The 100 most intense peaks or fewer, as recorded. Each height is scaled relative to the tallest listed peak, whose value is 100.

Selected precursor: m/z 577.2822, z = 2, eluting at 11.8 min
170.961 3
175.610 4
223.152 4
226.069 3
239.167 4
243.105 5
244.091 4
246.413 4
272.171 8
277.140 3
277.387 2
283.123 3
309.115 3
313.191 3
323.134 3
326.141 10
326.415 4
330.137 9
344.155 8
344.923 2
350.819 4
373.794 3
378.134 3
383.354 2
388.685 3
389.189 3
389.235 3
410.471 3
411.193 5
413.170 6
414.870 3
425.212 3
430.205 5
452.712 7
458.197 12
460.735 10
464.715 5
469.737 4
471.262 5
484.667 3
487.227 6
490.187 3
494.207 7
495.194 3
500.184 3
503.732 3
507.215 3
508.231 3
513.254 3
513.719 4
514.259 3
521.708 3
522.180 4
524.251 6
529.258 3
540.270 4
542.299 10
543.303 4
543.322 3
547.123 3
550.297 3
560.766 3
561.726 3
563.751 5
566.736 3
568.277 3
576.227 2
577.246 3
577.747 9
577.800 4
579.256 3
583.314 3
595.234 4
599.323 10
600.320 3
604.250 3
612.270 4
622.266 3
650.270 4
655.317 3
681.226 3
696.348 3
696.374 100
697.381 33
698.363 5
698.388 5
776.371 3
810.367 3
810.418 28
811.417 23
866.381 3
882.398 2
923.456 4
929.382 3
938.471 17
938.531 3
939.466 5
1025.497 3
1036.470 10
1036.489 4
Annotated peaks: 272.171 is y2 +PR, 471.262 is y4 +AQ, 542.299 is y5 +A, 599.323 is y6 +G, 696.374 is y7 +P, 810.418 is y8 +N, 938.471 is y9 +Q, 469.737 is y9^2, 1025.497 is y10 +S, 513.254 is y10^2, 344.155 is b3 +[+57.0215]-ASQ, 458.197 is b4 +N, 612.270 is b6 +PG, 882.398 is b9 +AAQ, 326.141 is b3-H2O, 595.234 is b6-NH3, 568.277 is precursor-H2O^2, 243.105 is internal QN, 330.137 is internal SQN, 425.212 is internal PGAAQ, 543.303 is y5 M+1, 600.320 is y6 M+1, 697.381 is y7 M+1, 698.388 is y7 M+2, 811.417 is y8 M+1, 939.466 is y9 M+1
Top hit: [+57.0215]-ASQNPGAAQPR
Reliability: 0.85
Elemental formula: C46H76N18O17
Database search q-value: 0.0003
Species: Homo sapiens
Neutral mass: 1152.550 Da
Residues the ladder does not order: A8-Q9, P10-R11

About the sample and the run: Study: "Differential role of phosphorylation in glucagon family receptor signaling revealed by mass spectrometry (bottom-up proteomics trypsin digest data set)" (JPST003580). Biological source: Homo sapiens. Sample conditions: strain: FreeStyle 293-F; material: cells; treatment: vehicle (DMSO); time: 10 min. The protein sample was treated with trypsin for digestion.